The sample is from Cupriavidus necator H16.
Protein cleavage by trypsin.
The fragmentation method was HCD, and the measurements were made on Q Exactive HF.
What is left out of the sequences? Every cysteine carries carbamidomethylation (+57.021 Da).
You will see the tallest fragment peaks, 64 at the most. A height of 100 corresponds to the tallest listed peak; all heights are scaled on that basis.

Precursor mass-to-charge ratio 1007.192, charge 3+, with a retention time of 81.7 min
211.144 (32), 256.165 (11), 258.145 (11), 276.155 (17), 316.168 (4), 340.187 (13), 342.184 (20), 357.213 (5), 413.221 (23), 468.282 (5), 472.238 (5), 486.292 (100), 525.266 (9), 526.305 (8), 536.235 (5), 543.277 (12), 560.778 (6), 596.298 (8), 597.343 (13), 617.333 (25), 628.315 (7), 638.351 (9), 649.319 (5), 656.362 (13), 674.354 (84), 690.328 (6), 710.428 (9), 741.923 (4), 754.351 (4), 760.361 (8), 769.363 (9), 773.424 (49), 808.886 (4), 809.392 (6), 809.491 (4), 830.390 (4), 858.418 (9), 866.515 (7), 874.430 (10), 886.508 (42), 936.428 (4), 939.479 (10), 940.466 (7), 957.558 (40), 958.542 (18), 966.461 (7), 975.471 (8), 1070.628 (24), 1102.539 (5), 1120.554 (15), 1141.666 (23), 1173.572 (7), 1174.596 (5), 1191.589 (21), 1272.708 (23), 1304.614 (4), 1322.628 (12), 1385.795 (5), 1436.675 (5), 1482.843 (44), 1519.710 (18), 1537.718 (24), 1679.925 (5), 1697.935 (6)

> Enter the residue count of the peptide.
Number of residues: 30.

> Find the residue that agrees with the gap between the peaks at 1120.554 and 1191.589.
The separation is 71.035, consistent with alanine (A) at residue mass 71.037.

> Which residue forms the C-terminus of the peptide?
K (lysine).

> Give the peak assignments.
- 276.155: y2 +EK
- 486.292: y4 +PI
- 617.333: y5 +M
- 674.354: y6 +G
- 773.424: y7 +V
- 886.508: y8 +L
- 1070.628: y10 +LA
- 1141.666: y11 +A
- 1272.708: y12 +M
- 1385.795: y13 +I
- 1482.843: y14 +P
- 741.923: y14++
- 1697.935: y17 +GGT
- 256.165: b3 +IAA
- 357.213: b4 +T
- 472.238: b5 +N[Deamidated]
- 543.277: b6 +A
- 656.362: b7 +I
- 858.418: b9 +SD
- 1120.554: b11 +VY
- 1191.589: b12 +A
- 1322.628: b13 +M
- 1436.675: b15 +GG
- 1537.718: b16 +T
- 258.145: y2-H2O
- 468.282: y4-H2O
- 1679.925: y17-H2O
- 525.266: b6-H2O
- 638.351: b7-H2O
- 939.479: b10-H2O
- 940.466: b10-NH3
- 1102.539: b11-H2O
- 1173.572: b12-H2O
- 1304.614: b13-H2O
- 1519.710: b16-H2O
- 211.144: internal PI
- 316.168: internal IMA
- 340.187: internal PIE
- 342.184: internal PIM
- 413.221: internal PIMA
- 526.305: internal PIMAL
- 597.343: internal PIMALA

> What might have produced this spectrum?
IAATN[Deamidated]AISDVYAMGGTPIMALALVGMPIEK
ID confidence: 98%

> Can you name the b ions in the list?
b3, b4, b5, b6, b7, b9, b11, b12, b13, b15 and b16.

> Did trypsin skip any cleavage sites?
Missed cleavages: none.

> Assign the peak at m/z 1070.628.
The identity of the m/z 1070.628 peak is y10: the last 10 residues (LALVGMPIEK), charge 1+.

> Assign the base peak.
The peak at m/z 486.292 is y4: the last 4 residues (PIEK), charge 1+.